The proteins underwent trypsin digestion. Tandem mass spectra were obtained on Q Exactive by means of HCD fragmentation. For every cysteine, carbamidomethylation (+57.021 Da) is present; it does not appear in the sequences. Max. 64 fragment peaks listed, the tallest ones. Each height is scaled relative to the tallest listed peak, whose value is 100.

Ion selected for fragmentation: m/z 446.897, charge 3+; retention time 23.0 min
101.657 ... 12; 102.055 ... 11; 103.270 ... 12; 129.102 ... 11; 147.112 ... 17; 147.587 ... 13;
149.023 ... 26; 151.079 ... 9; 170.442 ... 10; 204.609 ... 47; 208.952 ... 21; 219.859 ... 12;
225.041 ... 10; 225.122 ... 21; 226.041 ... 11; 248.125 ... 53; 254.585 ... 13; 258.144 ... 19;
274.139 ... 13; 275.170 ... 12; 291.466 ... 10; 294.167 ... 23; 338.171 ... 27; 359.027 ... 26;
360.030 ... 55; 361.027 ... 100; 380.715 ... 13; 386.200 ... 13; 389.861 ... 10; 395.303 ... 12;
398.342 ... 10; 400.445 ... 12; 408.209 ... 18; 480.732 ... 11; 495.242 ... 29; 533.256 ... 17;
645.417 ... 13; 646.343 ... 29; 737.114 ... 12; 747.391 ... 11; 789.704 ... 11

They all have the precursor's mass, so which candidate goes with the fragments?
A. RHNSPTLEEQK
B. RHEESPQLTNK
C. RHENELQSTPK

Best fit: A
Matches (b and y ions) = 11 for A, 3 for B and 3 for C.

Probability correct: 0.99
Explained peaks:
248.125 b(4)++
204.609 b(3)++
495.242 b(4)
646.343 y(5)
338.171 b(6)-H2O++
294.167 b(2)
258.144 y(2)-NH3
408.209 b(3)
147.112 y(1)
533.256 y(4)
386.200 y(3)-H2O
147.587 b(2)++
275.170 y(2)
747.391 y(6)
102.055 imm(E)
129.102 y(1)-H2O